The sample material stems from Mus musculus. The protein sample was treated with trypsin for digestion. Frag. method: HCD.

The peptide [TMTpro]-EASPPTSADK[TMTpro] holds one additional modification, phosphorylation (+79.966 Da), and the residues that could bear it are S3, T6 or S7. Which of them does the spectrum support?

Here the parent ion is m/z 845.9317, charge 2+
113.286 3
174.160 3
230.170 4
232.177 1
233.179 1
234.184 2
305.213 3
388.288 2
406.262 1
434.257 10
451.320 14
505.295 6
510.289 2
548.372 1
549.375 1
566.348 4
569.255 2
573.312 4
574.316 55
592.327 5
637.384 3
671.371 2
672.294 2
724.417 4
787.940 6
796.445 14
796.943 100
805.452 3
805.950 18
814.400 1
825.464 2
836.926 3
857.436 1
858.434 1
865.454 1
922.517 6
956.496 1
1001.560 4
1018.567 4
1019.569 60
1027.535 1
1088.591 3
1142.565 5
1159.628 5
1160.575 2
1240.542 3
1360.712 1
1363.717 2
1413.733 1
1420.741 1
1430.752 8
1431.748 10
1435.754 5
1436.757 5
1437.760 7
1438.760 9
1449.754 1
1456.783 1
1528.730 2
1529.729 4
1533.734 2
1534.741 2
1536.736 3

S3 accounts for b3 at 672.294, y6 at 922.517 and y7 at 1019.569, which T6 cannot do. When tested against y4 at 724.417, y6 at 922.517 and y7 at 1019.569, the placement at S3 holds and the placement at S7 does not. Modified at S3: [TMTpro]-EAS[Phospho]PPTSADK[TMTpro].

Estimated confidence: secure, 99%
Peaks accounted for: 796.94 = parent-98^2, 1019.57 = y7, 574.32 = b3-98, 451.32 = y1, 434.26 = b1, 505.30 = b2, 922.52 = y6, 1142.57 = b9-98, 1159.63 = y9-98, 724.42 = y4, 566.35 = y2, 1001.56 = y7-18, 1088.59 = y8-98, 836.93 = parent-18^2, 637.38 = y3, 305.21 = whole tag, 1240.54 = b9, 672.29 = b3, 569.26 = int PPTSAD, 671.37 = b4-98, 825.46 = y5, 510.29 = y7^2, 406.26 = a1, 956.50 = b7-98, 1027.54 = b8-98